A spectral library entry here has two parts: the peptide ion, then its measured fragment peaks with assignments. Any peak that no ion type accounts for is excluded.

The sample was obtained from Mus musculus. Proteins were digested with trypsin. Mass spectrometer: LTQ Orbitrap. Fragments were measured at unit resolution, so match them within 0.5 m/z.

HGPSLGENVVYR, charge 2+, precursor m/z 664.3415
195.16 42 b2
338.25 37 y2
437.32 39 y3
474.37 37 b5-H2O
492.30 71 b5
567.35 92 y10(2+)
595.95 112 y11(2+)
650.38 178 y5
655.38 999 p-H2O(2+)
678.47 34 b7
836.50 284 y7
949.59 45 y8
1036.53 68 y9
1133.65 460 y10
1134.72 48 y10 13C
1153.68 34 b11
1190.53 255 y11
ID confidence: 99%

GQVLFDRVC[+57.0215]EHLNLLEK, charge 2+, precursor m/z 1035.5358
389.34 144 y3
616.45 270 y5
729.48 212 y6
866.52 399 y7
867.51 140 y7 13C
915.37 243 b8
916.41 101 b8 13C
995.49 198 y8
996.64 95 y8 13C
1138.68 91 y9-NH3
1155.55 999 y9
1156.56 393 y9 13C
1254.54 517 y10
1255.67 290 y10 13C
1341.72 153 b11
1454.67 171 b12
1551.68 95 b13-NH3
1568.73 129 b13
1664.77 103 b14-NH3
1681.87 229 b14
1682.94 121 b14 13C
1778.02 119 b15-NH3
1779.05 101 b15-NH3 13C
1794.86 167 b15
1795.81 115 b15 13C
1907.02 105 b16-NH3
ID confidence: 98%